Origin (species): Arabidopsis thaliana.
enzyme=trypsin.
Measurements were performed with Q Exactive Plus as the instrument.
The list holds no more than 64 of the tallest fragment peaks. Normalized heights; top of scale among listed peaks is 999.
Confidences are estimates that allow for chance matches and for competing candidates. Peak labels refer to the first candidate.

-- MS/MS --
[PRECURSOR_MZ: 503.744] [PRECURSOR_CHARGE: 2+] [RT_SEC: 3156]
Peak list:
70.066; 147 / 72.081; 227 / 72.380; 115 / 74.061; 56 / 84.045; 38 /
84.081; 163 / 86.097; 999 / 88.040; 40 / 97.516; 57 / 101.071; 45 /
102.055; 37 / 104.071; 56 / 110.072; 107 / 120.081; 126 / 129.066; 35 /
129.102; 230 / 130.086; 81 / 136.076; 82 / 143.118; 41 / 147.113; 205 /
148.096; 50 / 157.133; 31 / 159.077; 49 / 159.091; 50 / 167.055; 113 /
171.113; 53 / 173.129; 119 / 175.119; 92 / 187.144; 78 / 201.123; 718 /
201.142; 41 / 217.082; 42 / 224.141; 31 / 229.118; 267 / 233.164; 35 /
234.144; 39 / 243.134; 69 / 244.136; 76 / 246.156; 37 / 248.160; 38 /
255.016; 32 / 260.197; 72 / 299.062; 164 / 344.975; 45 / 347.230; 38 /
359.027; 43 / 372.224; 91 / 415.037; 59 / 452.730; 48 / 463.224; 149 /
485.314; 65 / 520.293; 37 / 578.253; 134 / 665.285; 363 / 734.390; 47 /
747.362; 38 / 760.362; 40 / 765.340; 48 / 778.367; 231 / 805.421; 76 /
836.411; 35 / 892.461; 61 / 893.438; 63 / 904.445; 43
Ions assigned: 175.119 [y1 +R], 463.224 [y5], 578.253 [y6 +D], 665.285 [y7 +S], 778.367 [y8 +L], 229.118 [b2 +DI], 760.362 [y8-18], 88.040 [a1], 201.123 [a2], 86.097 [immonium L/I]
Peptide call: DILSDGGSSR, probability 99%
Mods: none; Formula: C39H67N13O18; Calculated mass: 1005.4727 Da; Bond coverage: 5 of 9; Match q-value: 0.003; Precursor neutral mass: 1005.473 Da; Order not shown by the fragments: D1-I2, G6-S9